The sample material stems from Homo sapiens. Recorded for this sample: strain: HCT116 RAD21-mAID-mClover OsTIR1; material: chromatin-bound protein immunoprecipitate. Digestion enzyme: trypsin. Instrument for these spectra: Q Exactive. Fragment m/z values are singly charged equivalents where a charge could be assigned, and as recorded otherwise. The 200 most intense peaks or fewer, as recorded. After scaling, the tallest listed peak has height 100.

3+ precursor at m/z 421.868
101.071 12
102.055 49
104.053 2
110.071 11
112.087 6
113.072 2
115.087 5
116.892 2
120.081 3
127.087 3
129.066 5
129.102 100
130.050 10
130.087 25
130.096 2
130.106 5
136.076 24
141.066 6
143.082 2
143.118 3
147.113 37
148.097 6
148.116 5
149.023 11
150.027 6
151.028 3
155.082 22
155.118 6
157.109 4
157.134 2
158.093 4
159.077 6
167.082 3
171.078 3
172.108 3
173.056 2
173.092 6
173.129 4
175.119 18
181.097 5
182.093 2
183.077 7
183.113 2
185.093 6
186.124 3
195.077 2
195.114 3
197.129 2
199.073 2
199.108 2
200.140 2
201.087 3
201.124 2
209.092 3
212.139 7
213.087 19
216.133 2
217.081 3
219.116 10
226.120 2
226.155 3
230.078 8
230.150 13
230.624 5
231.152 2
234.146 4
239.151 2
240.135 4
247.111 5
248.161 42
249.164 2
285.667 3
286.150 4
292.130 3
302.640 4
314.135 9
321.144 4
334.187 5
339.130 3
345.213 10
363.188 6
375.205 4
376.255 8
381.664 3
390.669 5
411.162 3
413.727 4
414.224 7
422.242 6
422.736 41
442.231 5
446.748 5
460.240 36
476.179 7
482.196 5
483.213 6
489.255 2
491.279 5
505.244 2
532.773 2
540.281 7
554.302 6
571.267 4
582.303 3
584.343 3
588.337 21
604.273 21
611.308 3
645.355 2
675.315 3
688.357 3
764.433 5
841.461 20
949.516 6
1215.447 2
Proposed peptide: KM(+15.99)VNDAEPDTK
Confidence: 99%
Calculated monoisotopic mass: 1262.5813 Da; Protein's organism: Homo sapiens; Measured neutral mass: 1262.582 Da; Residues the ladder does not order: K1-V3
What each peak is:
* 147.113 = y(1)
* 248.161 = y(2)
* 363.188 = y(3)
* 460.240 = y(4)
* 230.624 = y(4)++
* 375.205 = b(3)
* 489.255 = b(4)
* 604.273 = b(5)
* 302.640 = b(5)++
* 675.315 = b(6)
* 129.102 = y(1)-H2O
* 130.087 = y(1)-NH3
* 230.150 = y(2)-H2O
* 173.092 = y(3)-H2O++
* 442.231 = y(4)-H2O
* 571.267 = y(5)-H2O
* 212.139 = b(2)-CH4SO
* 540.281 = b(5)-CH4SO
* 314.135 = internal PDT
* 476.179 = internal M(+15.99)VND
* 102.055 = immonium E
* 104.053 = immonium M
* 148.116 = y(1) isotope
* 231.152 = y(2)-H2O isotope
* 249.164 = y(2) isotope